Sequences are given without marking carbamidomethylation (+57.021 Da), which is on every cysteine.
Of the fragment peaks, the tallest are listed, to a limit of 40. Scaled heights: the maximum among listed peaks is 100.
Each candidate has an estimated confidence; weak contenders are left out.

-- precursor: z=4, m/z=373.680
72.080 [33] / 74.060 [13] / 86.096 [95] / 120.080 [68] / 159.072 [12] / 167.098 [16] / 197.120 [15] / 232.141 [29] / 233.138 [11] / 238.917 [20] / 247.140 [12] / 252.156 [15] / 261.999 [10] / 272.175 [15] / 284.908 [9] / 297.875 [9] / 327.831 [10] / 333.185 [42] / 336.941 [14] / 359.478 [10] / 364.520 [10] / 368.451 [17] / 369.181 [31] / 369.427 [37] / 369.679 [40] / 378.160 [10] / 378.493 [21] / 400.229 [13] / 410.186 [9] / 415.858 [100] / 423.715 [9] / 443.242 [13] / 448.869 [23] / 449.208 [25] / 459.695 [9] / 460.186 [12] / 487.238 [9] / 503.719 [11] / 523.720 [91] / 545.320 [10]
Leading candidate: no confident match
Measured neutral mass: 1490.691 Da

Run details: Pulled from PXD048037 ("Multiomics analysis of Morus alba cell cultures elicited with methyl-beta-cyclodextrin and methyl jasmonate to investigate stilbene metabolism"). Taxon: Morus alba. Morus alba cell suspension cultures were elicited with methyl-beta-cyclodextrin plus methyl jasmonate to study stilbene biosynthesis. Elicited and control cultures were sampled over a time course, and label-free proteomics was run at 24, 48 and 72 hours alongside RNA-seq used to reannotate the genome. Recorded for this sample: material: suspension culture cells; extract: total protein, phenol extraction, tryptic digest; treatment: control (unelicited); time: 72 h. Digestion enzyme: trypsin. Instrument and fragmentation method: 6550 iFunnel Q-TOF LC/MS, CID.